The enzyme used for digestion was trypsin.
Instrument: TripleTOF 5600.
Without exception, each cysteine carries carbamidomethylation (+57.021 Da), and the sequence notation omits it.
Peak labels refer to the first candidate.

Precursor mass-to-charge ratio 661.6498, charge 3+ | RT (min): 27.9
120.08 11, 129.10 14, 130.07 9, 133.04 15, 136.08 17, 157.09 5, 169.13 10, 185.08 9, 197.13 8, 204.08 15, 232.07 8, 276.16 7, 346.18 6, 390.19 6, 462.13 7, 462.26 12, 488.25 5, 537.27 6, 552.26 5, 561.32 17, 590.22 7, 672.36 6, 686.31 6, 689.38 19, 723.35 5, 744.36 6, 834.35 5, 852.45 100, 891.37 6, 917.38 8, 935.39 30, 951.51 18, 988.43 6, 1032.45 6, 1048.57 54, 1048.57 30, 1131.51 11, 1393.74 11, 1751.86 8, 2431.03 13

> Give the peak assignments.
| m/z | ion |
|---|---|
| 852.45 | y7 |
| 1048.57 | y9 |
| 935.39 | b8 |
| 689.38 | y6 |
| 951.51 | y8 |
| 136.08 | immonium Y |
| 561.32 | y5 |
| 133.04 | a1 |
| 204.08 | a2 |
| 129.10 | y1-H2O |
| 462.26 | y4 |
| 120.08 | immonium F |
| 1131.51 | b10 |
| 1393.74 | y12 |
| 169.13 | int(PV-CO) |
| 130.07 | y2-NH3 2+ |
| 197.13 | int(PV) |
| 917.38 | b8-H2O |
| 1751.86 | y15 |
| 232.07 | b2 |
| 590.22 | b5 |
| 276.16 | y2 |
| 462.13 | b4 |
| 1032.45 | b9 |
| 672.36 | y6-NH3 |
| 834.35 | b7 |
| 488.25 | int(DKPF) |

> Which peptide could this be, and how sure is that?
CADDKPFTPVYQVSVEK
Probability: 0.90

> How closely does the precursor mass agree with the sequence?
The computed m/z is 661.6558; the error is therefore -9.0 ppm.

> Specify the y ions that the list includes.
y2, y4, y5, y6, y7, y8, y9, y12 and y15.

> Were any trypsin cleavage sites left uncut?
None.

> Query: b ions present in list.
b2, b4, b5, b7, b8, b9 and b10.